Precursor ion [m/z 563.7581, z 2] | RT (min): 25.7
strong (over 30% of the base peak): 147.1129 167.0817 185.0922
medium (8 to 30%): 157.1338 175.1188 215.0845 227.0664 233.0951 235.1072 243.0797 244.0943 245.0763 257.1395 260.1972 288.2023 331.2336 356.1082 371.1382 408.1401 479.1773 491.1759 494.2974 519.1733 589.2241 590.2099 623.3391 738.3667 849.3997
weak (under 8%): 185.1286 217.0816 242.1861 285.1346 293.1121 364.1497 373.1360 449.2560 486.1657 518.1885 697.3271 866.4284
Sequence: EMQDEYAIK, 99%
Formula: C48H75N11O18S
Theoretical neutral mass: 1125.5012 Da
Explained intensity: 43%
Cleavages seen: 7 of 8
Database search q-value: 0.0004
From protein: acetyl-CoA C-acetyltransferase (MMYC01_206671, A0A175VQU5)
Location: 178-186
Measured neutral mass: 1125.502 Da
Residues the ladder does not order: E1-M2
What each peak is: 147.1129 [y1]; 233.0951 [a2]; 242.1861 [y2-H2O]; 243.0797 [b2-H2O]; 260.1972 [y2]; 331.2336 [y3]; 364.1497 [internal-EYA]; 371.1382 [b3-H2O]; 373.1360 [internal-QDE]; 408.1401 [internal-DEY]; 479.1773 [internal-DEYA]; 486.1657 [b4-H2O]; 494.2974 [y4]; 623.3391 [y5]; 738.3667 [y6]; 849.3997 [y7-NH3]; 866.4284 [y7]

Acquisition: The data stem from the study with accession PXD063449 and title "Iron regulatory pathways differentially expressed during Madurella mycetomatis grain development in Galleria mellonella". The sample was obtained from Madurella mycetomatis. Proteins were digested with trypsin. Tandem mass spectra were obtained on Q Exactive by means of HCD fragmentation.